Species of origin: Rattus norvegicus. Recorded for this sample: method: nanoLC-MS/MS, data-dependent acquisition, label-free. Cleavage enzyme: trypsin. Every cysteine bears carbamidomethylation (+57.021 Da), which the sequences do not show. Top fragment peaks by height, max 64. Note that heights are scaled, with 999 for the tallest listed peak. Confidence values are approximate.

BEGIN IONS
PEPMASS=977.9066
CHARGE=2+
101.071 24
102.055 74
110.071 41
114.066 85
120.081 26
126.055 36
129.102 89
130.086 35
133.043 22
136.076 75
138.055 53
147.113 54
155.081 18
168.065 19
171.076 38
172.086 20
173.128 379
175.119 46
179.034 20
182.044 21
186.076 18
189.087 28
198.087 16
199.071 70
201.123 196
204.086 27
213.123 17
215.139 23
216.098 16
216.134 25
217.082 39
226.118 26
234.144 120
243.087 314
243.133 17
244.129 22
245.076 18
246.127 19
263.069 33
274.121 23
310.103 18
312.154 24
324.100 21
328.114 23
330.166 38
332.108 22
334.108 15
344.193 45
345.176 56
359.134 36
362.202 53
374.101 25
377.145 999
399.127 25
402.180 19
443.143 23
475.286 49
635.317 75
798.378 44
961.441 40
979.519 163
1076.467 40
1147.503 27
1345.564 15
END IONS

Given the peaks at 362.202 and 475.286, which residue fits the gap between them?
The step is 113.084; leucine or isoleucine (L/I) has residue mass 113.084 and matches it.

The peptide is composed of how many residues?
16 residues.

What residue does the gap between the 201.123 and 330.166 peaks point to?
The match is glutamate (E): gap 129.043, residue mass 129.043.

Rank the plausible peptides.
SLESEDM[+15.9949]ADYYCLQSK (confident, 99%)

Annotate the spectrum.
101.071 immonium Q | 102.055 immonium E | 129.102 y1-18 | 130.086 y1-17 | 133.043 immonium C(cam) | 136.076 immonium Y | 147.113 y1 | 173.128 a2 | 201.123 b2 | 216.134 y2-18 | 234.144 y2 | 312.154 b3-18 | 330.166 b3 | 332.108 int SED | 334.108 int DM[+15.9949]A | 344.193 y3-18 | 345.176 y3-17 | 362.202 y3 | 402.180 int CLQ | 475.286 y4 | 635.317 y5 | 798.378 y6 | 961.441 y7 | 1076.467 y8 | 1147.503 y9 | 1345.564 y11-64

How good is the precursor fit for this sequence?
The calculated m/z comes out at 977.9059, for an error of +0.7 ppm.

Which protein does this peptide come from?
RCG64255 (rCG_64255, A6KF54), residues 99 to 114; the same sequence is also encoded elsewhere (other genes: 1).